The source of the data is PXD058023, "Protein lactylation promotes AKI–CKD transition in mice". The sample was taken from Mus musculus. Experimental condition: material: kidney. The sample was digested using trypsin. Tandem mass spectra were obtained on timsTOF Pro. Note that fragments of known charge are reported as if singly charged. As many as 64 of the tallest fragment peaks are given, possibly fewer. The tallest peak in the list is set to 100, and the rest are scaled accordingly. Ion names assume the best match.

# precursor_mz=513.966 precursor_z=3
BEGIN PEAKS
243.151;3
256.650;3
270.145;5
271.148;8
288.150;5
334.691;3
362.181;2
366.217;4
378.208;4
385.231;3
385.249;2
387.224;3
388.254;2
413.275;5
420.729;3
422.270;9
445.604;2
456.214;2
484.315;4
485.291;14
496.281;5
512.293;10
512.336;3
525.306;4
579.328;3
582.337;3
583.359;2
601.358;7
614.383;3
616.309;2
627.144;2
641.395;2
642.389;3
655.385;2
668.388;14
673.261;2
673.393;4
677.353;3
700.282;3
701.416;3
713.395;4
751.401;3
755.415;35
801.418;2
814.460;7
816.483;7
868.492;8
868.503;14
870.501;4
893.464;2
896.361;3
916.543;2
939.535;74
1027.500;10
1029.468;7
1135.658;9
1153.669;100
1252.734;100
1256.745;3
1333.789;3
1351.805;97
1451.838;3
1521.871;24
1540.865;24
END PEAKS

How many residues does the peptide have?
14 residues in total.

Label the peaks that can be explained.
512.293  y4+
256.650  y4++
668.388  y6+
334.691  y6++
755.415  y7+
378.208  y7++
868.503  y8+
939.535  y9+
1153.669  y10+
1252.734  y11+
1351.805  y12+
288.150  b3+
387.224  b4+
601.358  b5+
1135.658  y10-H2O+
1333.789  y12-H2O+
270.145  b3-H2O+
413.275  internal VVK[+86.0368]
484.315  internal VVK[+86.0368]A

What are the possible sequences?
STVVK[+86.0368]AISGVHTVR - 90%

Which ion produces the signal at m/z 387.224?
m/z 387.224 corresponds to b4+, i.e. the first 4 residues (STVV), charge 1+.

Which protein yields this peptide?
Eukaryotic translation initiation factor 2 subunit 3, X-linked (Eif2s3x, Q9Z0N1), residues 55 to 68 (shared; other genes: 1).

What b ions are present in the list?
b3, b4 and b5.